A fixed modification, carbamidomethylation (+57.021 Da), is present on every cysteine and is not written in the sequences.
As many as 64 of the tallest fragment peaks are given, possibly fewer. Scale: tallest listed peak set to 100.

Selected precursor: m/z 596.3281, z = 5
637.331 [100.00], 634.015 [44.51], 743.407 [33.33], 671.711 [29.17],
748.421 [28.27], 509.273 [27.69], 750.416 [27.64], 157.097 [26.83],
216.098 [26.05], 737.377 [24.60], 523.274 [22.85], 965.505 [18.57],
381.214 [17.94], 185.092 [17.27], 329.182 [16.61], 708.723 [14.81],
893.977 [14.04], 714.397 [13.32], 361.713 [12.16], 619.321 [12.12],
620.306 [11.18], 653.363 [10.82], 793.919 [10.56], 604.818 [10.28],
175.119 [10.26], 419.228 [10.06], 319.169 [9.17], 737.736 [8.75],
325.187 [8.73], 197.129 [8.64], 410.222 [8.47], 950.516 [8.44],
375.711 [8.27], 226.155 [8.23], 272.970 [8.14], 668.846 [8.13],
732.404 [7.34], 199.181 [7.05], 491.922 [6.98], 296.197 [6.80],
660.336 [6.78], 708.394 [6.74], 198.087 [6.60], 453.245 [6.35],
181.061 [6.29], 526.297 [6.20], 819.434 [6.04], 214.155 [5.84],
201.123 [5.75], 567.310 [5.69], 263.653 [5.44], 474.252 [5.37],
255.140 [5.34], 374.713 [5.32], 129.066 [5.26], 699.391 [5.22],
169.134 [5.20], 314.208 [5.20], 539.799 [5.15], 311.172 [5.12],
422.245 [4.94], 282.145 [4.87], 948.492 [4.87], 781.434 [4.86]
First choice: SPPVQQISQLLSLLHQGQFQPKPNHR (prob. 0.80); PSPVQQISQLLSLLHQGQFQPKPNHR (prob. 0.15)
Annotation (top candidate): a2 = 157.10, internal-PV-28 = 169.13, y1 = 175.12, b2 = 185.09, internal-PV = 197.13, internal-SQ-18 = 198.09, internal-IS = 201.12, internal-SQ = 216.10, internal-PK = 226.16, b3 = 282.15, internal-LLS-18 = 296.20, internal-QIS-18 = 311.17, internal-LLS = 314.21, internal-PVQ = 325.19, internal-QIS = 329.18, y6^2 = 374.71, b4 = 381.21, internal-PVQQ = 453.25, y12^3 = 491.92, b5 = 509.27, y4 = 523.27, y14^3 = 567.31, y10^2 = 604.82, b6-18 = 619.32, b6-17 = 620.31, y16^3 = 634.02, b6 = 637.33, internal-PVQQIS = 653.36, y11-17^2 = 660.34, y11^2 = 668.85, y17^3 = 671.71, y18^3 = 714.40, b7-18 = 732.40, y12^2 = 737.38, y19^3 = 743.41, y6 = 748.42, b7 = 750.42, y13^2 = 793.92, b8-18 = 819.43, y15^2 = 893.98, y16^2 = 950.52, b9 = 965.51

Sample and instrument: Organism of origin: Homo sapiens. The technique used to fragment the peptides was HCD.